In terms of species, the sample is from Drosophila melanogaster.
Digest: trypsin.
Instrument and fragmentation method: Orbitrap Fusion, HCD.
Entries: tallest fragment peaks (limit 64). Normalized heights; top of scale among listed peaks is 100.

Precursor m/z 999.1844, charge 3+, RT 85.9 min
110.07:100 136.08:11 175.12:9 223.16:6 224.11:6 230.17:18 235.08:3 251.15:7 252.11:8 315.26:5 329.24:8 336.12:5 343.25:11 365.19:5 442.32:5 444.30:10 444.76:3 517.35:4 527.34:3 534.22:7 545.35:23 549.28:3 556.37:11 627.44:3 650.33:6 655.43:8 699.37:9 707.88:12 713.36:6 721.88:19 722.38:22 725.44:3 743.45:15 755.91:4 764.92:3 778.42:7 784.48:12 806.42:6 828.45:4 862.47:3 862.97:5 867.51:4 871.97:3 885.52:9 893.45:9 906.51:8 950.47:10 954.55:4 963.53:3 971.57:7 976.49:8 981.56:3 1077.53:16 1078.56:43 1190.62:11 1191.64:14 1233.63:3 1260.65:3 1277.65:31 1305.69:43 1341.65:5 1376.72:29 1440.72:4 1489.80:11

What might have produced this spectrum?
* (+229.16)-LTTPTYGDLNHLVSLTM(+15.99)SGVTTC(+57.02)LR (0.99)

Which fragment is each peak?
imm H	110.07
imm Y	136.08
y1	175.12
int. HL-CO	223.16
int. NH-CO	224.11
whole tag	230.17
int. HL	251.15
int. NH	252.11
a1	315.26
int. YGD	336.12
b1	343.25
int. LNH	365.19
b2	444.30
a3	517.35
b3-H2O	527.34
int. PTYGD	534.22
b3	545.35
y4	549.28
y5	650.33
b11-NH3++	713.36
b11++	721.88
b11++ 13C	722.38
b5-H2O	725.44
b5	743.45
b12++	778.42
y7	806.42
b14-H2O++	862.47
b14-H2O++ 13C	862.97
y8	893.45
b6	906.51
b7	963.53
y9-CH4SO	976.49
y10-CH4SO	1077.53
b8	1078.56
y11-CH4SO	1190.62
b9	1191.64
y12-CH4SO	1277.65
b10	1305.69
y12	1341.65
y13-CH4SO	1376.72
y13	1440.72
y14-CH4SO	1489.80

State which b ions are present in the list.
b1, b2, b3, b5, b6, b7, b8, b9, b10, b11 and b12.

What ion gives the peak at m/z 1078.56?
The ion observed at m/z 1078.56 is b8. It represents the first 8 residues (LTTPTYGD), charge 1+.

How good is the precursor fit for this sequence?
Calculated m/z: 999.1859; error: -1.5 ppm.

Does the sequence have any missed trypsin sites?
It has none.